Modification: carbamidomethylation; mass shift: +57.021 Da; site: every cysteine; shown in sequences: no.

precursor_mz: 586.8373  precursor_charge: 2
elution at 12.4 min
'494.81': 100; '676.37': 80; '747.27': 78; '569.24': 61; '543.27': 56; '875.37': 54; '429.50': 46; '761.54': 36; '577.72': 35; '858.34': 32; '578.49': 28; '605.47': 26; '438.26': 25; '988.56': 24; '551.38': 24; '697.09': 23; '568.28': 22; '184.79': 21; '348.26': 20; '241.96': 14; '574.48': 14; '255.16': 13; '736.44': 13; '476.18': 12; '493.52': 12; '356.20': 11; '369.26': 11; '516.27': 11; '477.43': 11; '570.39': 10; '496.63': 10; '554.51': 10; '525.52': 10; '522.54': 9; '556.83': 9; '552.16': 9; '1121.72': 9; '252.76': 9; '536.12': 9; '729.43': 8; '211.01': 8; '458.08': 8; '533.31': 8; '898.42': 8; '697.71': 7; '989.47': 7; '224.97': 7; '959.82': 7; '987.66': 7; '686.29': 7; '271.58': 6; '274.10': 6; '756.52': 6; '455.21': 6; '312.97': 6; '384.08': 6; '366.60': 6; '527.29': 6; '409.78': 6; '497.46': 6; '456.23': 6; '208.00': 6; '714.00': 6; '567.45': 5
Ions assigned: 348.26 = y4, 476.18 = y5 +K, 605.47 = y6 +E, 676.37 = y7 +A, 747.27 = y8 +A, 875.37 = y9 +Q, 438.26 = y9^2, 988.56 = y10 +I, 494.81 = y10^2, 568.28 = b6, 697.09 = b7 +E, 458.08 = y5-H2O, 551.38 = y11^2 or b6-NH3, 577.72 = precursor-H2O^2, 989.47 = y10 iso1
Proposed peptides:
#1 AIIQAAEKSGGK (99%)
Chemical formula: C50H89N15O17
Theoretical neutral mass: 1171.6561 Da
Precursor error: +3.4 ppm
Share of listed intensity explained: 46%
Backbone bonds with an ion: 7 of 11
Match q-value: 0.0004
Protein: Cell shape-determining protein MreB (mreB, A0A2T5IN65)
Residues: 112-123

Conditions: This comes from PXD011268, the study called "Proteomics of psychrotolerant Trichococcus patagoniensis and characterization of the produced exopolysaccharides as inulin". The sample comes from Trichococcus patagoniensis. Proteolysis: trypsin. The measurements used LTQ Orbitrap as the mass spectrometer and CID for fragmentation. The fragment scans are low resolution (about ±0.5 m/z).